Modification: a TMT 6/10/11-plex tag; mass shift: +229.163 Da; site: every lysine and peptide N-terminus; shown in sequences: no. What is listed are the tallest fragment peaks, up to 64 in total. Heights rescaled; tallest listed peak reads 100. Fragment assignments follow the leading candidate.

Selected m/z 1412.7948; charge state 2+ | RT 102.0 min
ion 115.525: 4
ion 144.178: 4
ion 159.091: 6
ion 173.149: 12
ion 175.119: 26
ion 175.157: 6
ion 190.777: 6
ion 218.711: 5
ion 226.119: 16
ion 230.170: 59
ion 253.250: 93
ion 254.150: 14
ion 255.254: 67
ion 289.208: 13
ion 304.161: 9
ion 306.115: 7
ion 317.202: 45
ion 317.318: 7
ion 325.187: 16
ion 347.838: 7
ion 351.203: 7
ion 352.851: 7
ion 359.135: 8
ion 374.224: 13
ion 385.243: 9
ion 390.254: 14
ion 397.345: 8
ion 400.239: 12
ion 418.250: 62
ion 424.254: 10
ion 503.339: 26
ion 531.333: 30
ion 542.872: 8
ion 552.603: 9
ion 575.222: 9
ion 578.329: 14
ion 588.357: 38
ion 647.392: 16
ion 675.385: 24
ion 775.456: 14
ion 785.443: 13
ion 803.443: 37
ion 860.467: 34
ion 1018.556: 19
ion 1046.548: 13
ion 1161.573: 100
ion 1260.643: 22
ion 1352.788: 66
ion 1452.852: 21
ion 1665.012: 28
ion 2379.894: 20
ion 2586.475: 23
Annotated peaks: 175.119 [y1+] | 304.161 [y2+] | 1352.788 [y13+] | 317.202 [b1+] | 418.250 [b2+] | 531.333 [b3+] | 588.357 [b4+] | 675.385 [b5+] | 803.443 [b6+] | 860.467 [b7+] | 1046.548 [b8+] | 1161.573 [b9+] | 1260.643 [b10+] | 400.239 [b2-H2O+] | 289.208 [a1+] | 390.254 [a2+] | 503.339 [a3+] | 647.392 [a5+] | 775.456 [a6+] | 1018.556 [a8+] | 226.119 [PGA internal] | 254.150 [VPG internal] | 325.187 [VPGA internal] | 359.135 [GWD internal] | 385.243 [LGTL internal] | 159.091 [imm W] | 230.170 [tag ion]
Shortlist:
  STLGSQGWDVIVPGAVLGTLLQVER, 99%
Elemental formula: C124[13C]4H211N32[15N]O38 | Theoretical neutral mass: 2823.5697 Da | Error: +1.9 ppm | Share of listed intensity explained: 65% | Bond coverage: 13 of 24 | Residues whose order the peaks leave open: I11-V12, P13-V23

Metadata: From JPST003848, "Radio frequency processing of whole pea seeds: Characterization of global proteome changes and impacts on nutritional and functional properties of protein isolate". Origin (species): Lathyrus oleraceus subsp. oleraceus. The enzyme used for digestion was trypsin. Recorded on Q Exactive.